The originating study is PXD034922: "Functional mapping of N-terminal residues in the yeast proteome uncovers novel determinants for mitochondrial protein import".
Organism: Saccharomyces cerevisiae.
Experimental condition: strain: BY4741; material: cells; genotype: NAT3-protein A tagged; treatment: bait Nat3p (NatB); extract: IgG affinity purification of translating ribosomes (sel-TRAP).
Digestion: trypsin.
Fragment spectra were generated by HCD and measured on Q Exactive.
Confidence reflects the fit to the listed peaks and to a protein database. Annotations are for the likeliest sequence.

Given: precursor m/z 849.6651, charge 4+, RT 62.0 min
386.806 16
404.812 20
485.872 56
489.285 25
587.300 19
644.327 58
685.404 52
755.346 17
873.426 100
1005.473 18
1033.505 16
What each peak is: 587.300: y5, 644.327: y6 +G, 873.426: y8 +TQ, 489.285: b4, 685.404: b6 +PV, 755.346: y7-NH3
Leading candidate: KFNVPVPSEQEDDYKLPMEYITQGPDEVK
Estimated confidence: 0.60
Next best: -